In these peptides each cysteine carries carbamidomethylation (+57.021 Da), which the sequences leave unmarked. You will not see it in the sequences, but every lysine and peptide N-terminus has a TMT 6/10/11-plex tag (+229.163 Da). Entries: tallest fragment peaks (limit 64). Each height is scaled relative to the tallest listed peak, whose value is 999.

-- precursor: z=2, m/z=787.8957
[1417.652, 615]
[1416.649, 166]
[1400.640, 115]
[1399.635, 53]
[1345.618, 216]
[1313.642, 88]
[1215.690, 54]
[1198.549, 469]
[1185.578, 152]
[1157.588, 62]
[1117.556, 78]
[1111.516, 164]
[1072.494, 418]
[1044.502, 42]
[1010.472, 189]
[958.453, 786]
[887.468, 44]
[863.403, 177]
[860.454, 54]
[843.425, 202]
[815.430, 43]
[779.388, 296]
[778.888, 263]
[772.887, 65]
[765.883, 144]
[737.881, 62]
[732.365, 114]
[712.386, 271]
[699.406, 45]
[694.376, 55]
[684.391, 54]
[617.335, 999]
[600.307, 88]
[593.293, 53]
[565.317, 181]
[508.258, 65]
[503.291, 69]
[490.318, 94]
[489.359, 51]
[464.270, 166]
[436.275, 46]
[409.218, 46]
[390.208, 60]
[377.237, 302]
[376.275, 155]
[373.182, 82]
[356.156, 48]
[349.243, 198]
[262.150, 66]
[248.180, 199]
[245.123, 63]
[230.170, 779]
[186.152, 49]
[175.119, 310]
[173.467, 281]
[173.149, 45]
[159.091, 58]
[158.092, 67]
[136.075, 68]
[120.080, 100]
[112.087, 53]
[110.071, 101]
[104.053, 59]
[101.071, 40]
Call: FSTFMDNLQSR [99%]
Formula: C66[13C]4H108N17[15N]O21S
Monoisotopic mass: 1573.7762 Da
Precursor error: +0.4 ppm
Intensity explained: 71%
Bond coverage: 10 of 10
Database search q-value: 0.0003
Measured neutral mass: 1573.777 Da
Peak annotations: 101.07 = immonium Q, 104.05 = immonium M, 112.09 = immonium R-NH3, 120.08 = immonium F, 158.09 = y1-NH3, 175.12 = y1, 230.17 = whole tag, 245.12 = y2-NH3, 262.15 = y2, 349.24 = a1, 373.18 = y3-NH3, 377.24 = b1, 390.21 = y3, 436.28 = a2, 464.27 = b2, 503.29 = y4, 565.32 = b3, 600.31 = y5-NH3, 617.34 = y5, 684.39 = a4, 694.38 = b4-H2O, 712.39 = b4, 732.37 = y6, 778.89 = precursor-H2O++, 779.39 = precursor-H2O++ isotope, 815.43 = a5, 843.43 = b5, 863.40 = y7, 958.45 = b6, 1010.47 = y8, 1044.50 = a7, 1072.49 = b7, 1111.52 = y9, 1157.59 = a8, 1185.58 = b8, 1198.55 = y10, 1313.64 = b9

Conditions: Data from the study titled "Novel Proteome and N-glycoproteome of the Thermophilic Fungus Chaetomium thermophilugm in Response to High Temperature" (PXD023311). Species: Thermochaetoides thermophila. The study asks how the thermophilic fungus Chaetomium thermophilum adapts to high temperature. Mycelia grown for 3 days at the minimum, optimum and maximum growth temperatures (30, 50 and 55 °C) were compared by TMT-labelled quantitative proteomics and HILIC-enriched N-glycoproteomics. Recorded for this sample: strain: CGMCC 3.17990; material: mycelium; medium: CCM medium; time: 3 days growth; temperature: 30, 50 and 55 °C mixed in one TMT set; fraction: 4. The proteins were cleaved with trypsin. Acquisition: HCD on Q Exactive Plus.